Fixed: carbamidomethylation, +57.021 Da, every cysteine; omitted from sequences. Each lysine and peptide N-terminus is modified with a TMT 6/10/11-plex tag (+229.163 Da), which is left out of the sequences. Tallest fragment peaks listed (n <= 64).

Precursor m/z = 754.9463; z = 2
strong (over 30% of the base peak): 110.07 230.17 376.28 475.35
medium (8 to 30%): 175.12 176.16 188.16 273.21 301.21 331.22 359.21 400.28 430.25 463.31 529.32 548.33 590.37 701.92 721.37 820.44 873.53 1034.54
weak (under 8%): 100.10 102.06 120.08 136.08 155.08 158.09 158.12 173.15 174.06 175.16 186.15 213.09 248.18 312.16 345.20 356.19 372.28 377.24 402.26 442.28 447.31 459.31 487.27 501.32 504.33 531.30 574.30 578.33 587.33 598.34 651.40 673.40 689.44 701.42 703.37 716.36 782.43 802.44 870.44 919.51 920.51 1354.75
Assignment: EATW(+3.99)VVDVK
Assignment confidence: 90%
Other candidates: none in contention
Modifications: oxidation to kynurenine on W4
Molecular formula: C63[13C]8H115N13[15N]2O20
Monoisotopic mass: 1507.8652 Da
Precursor error: +8.5 ppm
Share of listed intensity explained: 51%
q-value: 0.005
Source protein: Sterol carrier protein 2 (Scp2, P32020)
Protein positions: 471-479
Taxon: Mus musculus
Measured neutral mass: 1507.878 Da
Fragment assignments:
230.17: intact tag
475.35: y_2+
376.28: y_1+
359.21: b_1+
721.37: b_4+
430.25: b_2+
331.22: a_1+
1034.54: b_7+
590.37: y_3+
820.44: b_5+
531.30: b_3+
689.44: y_4+
402.26: a_2+
102.06: Imm-E
703.37: b_4-H2O+
919.51: b_6+

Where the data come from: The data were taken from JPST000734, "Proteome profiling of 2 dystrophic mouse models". Sample source (organism): Mus musculus. The sample: strain: C57BL/6 background; material: tibialis anterior muscle; health: mixed: healthy and Duchenne muscular dystrophy models; time: 80 weeks of age; multiplexed genotypes: wild type, mdx, mdx52 (3 mice each); fraction: IEF fraction 40. The proteins underwent trypsin digestion. Fragment spectra were generated by HCD and measured on Q Exactive.